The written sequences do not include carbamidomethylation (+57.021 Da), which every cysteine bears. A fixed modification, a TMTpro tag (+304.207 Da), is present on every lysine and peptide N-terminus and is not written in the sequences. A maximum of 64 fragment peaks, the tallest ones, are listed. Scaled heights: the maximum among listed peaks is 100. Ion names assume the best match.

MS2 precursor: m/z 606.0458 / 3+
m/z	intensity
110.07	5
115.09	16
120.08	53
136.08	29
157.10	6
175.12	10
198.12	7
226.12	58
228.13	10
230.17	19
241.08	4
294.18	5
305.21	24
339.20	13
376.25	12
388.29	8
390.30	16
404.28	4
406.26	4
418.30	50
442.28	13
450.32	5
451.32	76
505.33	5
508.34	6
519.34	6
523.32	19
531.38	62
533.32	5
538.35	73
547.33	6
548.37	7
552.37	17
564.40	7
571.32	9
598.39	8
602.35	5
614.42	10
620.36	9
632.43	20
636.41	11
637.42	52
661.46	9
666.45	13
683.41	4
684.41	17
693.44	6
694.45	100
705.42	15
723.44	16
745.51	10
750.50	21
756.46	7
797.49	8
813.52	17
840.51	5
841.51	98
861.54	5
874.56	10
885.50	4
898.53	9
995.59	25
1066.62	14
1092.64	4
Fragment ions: {"y(1)": 451.32, "y(2)": 538.35, "y(3)": 637.42, "y(4)": 750.50, "b(1)": 418.30, "b(2)": 531.38, "b(3)": 694.45, "b(4)": 841.51, "b(6)": 1066.62, "y(5)-NH3": 861.54, "a(1)": 390.30, "a(3)": 666.45, "a(4)": 813.52, "int PQ-CO": 198.12, "int PQ": 226.12, "int PQI": 339.20, "immonium F": 120.08, "immonium Y": 136.08, "tag ion": 305.21}
Suggested sequence: ILYFPQIVSK (confidence 99%)
PTMs: only the fixed ones
Molecular formula: C76[13C]14H144N14[15N]4O20
Monoisotopic mass: 1815.1155 Da
Error: +0.0 ppm
Intensity explained: 65%
From protein: Isochorismatase domain-containing protein 2B (Isoc2b, Q9DCC7)
Protein positions: 31-40
Organism: Mus musculus
Neutral mass: 1815.116 Da

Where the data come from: Sampled organism(s): Mus musculus. Sample conditions: material: chondrocytes; extract: total protein (unenriched); fraction: 06. The peptides result from digestion with trypsin. Tandem mass spectra were obtained on Orbitrap Fusion Lumos.